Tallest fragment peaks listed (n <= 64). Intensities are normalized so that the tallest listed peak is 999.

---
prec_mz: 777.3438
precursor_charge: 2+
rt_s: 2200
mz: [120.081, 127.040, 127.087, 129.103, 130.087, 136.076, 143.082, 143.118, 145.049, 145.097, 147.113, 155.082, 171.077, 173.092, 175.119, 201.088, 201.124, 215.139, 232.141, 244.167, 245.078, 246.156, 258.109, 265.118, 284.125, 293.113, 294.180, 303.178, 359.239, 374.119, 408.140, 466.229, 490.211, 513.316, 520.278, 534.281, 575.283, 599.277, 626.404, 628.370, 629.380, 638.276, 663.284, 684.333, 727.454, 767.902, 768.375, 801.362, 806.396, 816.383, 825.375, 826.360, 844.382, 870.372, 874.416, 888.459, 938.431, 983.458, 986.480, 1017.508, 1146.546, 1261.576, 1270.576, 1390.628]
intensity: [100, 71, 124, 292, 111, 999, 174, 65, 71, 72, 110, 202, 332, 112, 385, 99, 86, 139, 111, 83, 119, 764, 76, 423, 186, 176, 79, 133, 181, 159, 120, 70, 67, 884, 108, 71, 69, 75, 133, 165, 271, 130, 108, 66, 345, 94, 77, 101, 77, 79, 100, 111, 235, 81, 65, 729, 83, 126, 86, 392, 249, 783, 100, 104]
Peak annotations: none made
Matches: unknown

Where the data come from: The sample was taken from Homo sapiens. Experimental condition: material: laser-microdissected glomeruli (FFPE kidney biopsy). The protease here was trypsin.